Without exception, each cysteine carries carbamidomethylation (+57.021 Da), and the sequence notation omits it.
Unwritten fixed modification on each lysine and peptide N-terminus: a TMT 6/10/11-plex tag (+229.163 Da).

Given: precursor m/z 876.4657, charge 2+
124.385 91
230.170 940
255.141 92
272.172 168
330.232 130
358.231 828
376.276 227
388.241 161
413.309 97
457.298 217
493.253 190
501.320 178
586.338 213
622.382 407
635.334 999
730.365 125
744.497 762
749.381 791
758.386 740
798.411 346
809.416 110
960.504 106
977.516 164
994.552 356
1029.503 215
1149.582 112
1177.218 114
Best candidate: QVEGDAAETPPRPR
Probability: 99%
Calculated mass: 1750.9165 Da; Error: +0.2 ppm; Intensity explained: 52%; Cleavages seen: 7 of 13; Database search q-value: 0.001; Protein match: Dual specificity mitogen-activated protein kinase kinase 1 (MAP2K1, Q02750); Position in protein: 278-291; Protein's organism: Homo sapiens; Neutral mass: 1750.917 Da; Termini: one end was not made by the enzyme
Annotation:
124.385 91 unassigned
230.170 940 tag ion
255.141 92 y2-NH3
272.172 168 y2
330.232 130 a1
358.231 828 b1
376.276 227 unassigned
388.241 161 unassigned
413.309 97 unassigned
457.298 217 b2
493.253 190 unassigned
501.320 178 unassigned
586.338 213 b3
622.382 407 y5
635.334 999 unassigned
730.365 125 unassigned
744.497 762 unassigned
749.381 791 unassigned
758.386 740 b5
798.411 346 unassigned
809.416 110 unassigned
960.504 106 unassigned
977.516 164 y9-NH3
994.552 356 y9
1029.503 215 b8
1149.582 112 y11-NH3
1177.218 114 unassigned

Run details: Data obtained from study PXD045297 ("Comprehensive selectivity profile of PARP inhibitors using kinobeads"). Source organism: Homo sapiens. Lysate mix (HEK293, K-562, placenta, HepG2) incubated with kinobeads and inhibitor dose series (30 uM start, 5-fold dilution); TMT labelled, no offline fractionation, Orbitrap LC-MS/MS. Recorded for this sample: material: lysate mix of HEK293, K-562, HepG2 cells and placenta; method: kinobeads pull-down, TMT labelled. The proteins underwent trypsin digestion.